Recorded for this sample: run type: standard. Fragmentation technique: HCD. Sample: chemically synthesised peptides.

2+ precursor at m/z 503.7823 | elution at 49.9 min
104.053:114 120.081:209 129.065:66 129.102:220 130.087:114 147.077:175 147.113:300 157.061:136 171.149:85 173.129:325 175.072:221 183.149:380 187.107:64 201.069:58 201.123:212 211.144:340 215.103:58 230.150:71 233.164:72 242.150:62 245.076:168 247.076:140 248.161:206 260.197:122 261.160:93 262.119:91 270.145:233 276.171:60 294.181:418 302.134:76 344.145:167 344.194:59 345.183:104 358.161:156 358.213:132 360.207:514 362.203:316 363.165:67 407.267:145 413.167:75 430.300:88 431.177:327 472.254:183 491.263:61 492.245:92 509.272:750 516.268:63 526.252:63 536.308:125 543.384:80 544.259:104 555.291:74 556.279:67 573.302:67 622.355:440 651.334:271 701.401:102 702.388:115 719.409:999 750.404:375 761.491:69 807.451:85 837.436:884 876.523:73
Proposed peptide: SSLPLFNTK [very high]
Modified residues: none | Chemical formula: C46H75N11O14 | Error: +0.5 ppm | Bond coverage: 7 of 8
Ions assigned:
120.081  imm F
129.102  y(1)-H2O
130.087  y(1)-NH3
147.077  a(2)
147.113  y(1)
157.061  b(2)-H2O
173.129  int(SL-CO)
175.072  b(2)
183.149  int(LP-CO)
201.123  int(SL)
211.144  int(LP)
230.150  y(2)-H2O
233.164  int(LF-CO)
248.161  y(2)
261.160  int(LF)
262.119  int(FN)
270.145  b(3)-H2O
344.194  y(3)-H2O
358.213  int(PLF)
360.207  y(6)++
362.203  y(3)
363.165  int(FNT)
472.254  int(PLFN)
491.263  y(4)-H2O
492.245  y(4)-NH3
509.272  y(4)
573.302  int(PLFNT)
622.355  y(5)
701.401  y(6)-H2O
702.388  y(6)-NH3
719.409  y(6)